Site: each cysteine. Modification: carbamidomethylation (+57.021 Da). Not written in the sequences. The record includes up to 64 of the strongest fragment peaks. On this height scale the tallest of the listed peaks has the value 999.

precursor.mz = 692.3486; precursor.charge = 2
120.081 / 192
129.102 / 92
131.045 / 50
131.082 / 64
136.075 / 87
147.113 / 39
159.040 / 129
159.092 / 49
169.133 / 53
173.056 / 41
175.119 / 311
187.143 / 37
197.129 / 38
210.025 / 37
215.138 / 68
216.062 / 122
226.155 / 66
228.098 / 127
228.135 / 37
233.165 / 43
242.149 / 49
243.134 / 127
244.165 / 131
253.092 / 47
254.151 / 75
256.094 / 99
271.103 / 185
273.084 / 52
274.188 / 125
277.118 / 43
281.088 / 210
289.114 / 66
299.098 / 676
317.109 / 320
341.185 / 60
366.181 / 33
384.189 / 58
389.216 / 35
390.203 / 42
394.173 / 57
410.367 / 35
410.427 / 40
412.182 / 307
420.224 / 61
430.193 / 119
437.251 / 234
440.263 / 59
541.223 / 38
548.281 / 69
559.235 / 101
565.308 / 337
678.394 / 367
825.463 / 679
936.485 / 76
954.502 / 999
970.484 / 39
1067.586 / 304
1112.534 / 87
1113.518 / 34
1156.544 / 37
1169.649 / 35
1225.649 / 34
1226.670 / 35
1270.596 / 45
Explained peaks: 175.119 is y1 +R | 274.188 is y2 +V | 437.251 is y3 +Y | 565.308 is y4 +Q | 678.394 is y5 +L | 825.463 is y6 +F | 954.502 is y7 +E | 1067.586 is y8 +I | 1225.649 is y10 +GT | 159.040 is b1 +[+43.0058]-D | 216.062 is b2 +G | 317.109 is b3 +T | 430.193 is b4 +I | 559.235 is b5 +E | 420.224 is y3-NH3 | 548.281 is y4-NH3 | 936.485 is y7-H2O | 299.098 is b3-H2O | 412.182 is b4-H2O | 541.223 is b5-H2O | 131.045 is a1 | 289.114 is a3 | 187.143 is internal TI-CO | 197.129 is internal TI-H2O | 215.138 is internal TI | 242.149 is internal LQ | 243.134 is internal IE | 277.118 is internal EF | 389.216 is internal FLQ | 390.203 is internal IEF | 120.081 is immonium F | 136.075 is immonium Y
Top candidate: [+43.0058]-DGTIEFLQYVR
Match probability: 0.90
Molecular formula: C62H94N16O20
Theoretical neutral mass: 1382.6830 Da
Intensity explained: 75%
Neutral mass: 1382.683 Da

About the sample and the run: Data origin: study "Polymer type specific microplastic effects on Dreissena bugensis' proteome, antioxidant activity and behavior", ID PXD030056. Source organism: Dreissena rostriformis bugensis. Quagga mussels (Dreissena bugensis) were exposed for nine days to microplastic particles of polyamide, polyethylene terephthalate, polystyrene or polylactic acid, or to ground mussel shell as a natural particle control. Behaviour, antioxidant enzyme activity and the digestive gland proteome were compared between exposure groups. Sample conditions: material: digestive gland. Cleaved with trypsin. Instrument of acquisition: Q Exactive HF-X.